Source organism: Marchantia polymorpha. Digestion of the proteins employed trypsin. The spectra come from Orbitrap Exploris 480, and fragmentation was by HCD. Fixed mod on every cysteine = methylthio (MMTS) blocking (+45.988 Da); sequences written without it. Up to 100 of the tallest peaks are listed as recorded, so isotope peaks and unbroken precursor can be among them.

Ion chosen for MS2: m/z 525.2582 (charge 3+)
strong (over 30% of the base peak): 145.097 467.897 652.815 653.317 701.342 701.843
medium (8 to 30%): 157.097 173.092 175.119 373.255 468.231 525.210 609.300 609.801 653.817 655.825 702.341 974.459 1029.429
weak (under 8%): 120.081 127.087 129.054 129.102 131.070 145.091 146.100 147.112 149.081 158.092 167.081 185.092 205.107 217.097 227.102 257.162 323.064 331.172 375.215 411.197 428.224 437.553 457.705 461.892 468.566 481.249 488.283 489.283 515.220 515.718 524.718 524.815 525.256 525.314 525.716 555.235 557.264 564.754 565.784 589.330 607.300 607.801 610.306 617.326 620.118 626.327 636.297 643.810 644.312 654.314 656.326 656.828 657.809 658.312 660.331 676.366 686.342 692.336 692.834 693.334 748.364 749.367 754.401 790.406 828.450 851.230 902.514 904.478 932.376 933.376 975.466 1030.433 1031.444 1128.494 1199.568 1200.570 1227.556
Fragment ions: 175.119 -> y1 +R; 373.255 -> y3 +VV; 488.283 -> y4 +D; 617.326 -> y5 +E; 748.364 -> y6 +M; 974.459 -> y8 +PE; 565.784 -> y9(2+) +R; 609.300 -> y10(2+) +S; 652.815 -> y11(2+) +S; 701.342 -> y12(2+) +P; 467.897 -> y12(3+); 173.092 -> b2 +TA; 158.092 -> y1-17; 257.162 -> y2-17; 1200.570 -> y10-17; 643.810 -> y11-18(2+); 692.336 -> y12-18(2+); 692.834 -> y12-17(2+); 145.097 -> a2; 525.256 -> prec(3+); 157.097 -> internal-PS-28; 167.081 -> internal-PS-18; 185.092 -> internal-PS; 227.102 -> internal-PE; 331.172 -> internal-SSR; 428.224 -> internal-PSSR; 146.100 -> a2+i; 468.231 -> y12(3+)+i; 468.566 -> y12(3+)+2i; 489.283 -> y4+i; 609.801 -> y10(2+)+i; 610.306 -> y10(2+)+2i; 644.312 -> y11-18(2+)+i; 653.317 -> y11(2+)+i; 653.817 -> y11(2+)+2i; 654.314 -> y11(2+)+3i; 693.334 -> y12-17(2+)+i; 701.843 -> y12(2+)+i; 702.341 -> y12(2+)+2i; 749.367 -> y6+i; 975.466 -> y8+i
Putative peptide: TAPSSRPEMEDVVR
Assignment confidence: 0.99
Modified residues: none | Error: -2.4 ppm | Bonds covered: 10 of 13 | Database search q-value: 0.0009 | Neutral mass: 1572.753 Da | Cleavage: one end was not made by the enzyme | Order not shown by the fragments: T1-A2, P7-E8